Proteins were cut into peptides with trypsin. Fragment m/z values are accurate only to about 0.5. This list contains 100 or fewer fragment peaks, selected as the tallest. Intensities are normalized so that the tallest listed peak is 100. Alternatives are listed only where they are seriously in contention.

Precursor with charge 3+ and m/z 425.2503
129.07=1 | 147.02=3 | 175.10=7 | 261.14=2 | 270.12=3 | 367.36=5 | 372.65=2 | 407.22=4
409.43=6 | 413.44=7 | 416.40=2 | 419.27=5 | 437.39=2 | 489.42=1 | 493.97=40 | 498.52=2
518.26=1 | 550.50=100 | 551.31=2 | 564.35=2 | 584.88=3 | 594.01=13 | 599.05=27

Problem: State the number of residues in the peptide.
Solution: It has 11 residues.

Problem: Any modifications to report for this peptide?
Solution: No.

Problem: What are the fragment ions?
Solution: y7 2+ 437.39; y8 2+ +L 493.97; y9 2+ +I 550.50; y9 3+ 367.36; y10 2+ +S 594.01; b2 +SS 175.10; y10-H2O 2+ 584.88; b3-H2O 270.12; p-H2O 3+ 419.27

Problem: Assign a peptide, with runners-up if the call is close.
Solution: SSILELIKENK
Certainty: 0.99
Alternatives: none found

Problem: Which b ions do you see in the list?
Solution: b2.

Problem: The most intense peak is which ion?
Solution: The peak at m/z 550.50 is the ion y9 2+, which here means the last 9 residues (ILELIKENK), charge 2+.

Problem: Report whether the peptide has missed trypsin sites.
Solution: Yes: after K8 (1 in all).

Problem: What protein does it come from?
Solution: Glucokinase (glk, A0A0H3K8S3), residues 210 to 220.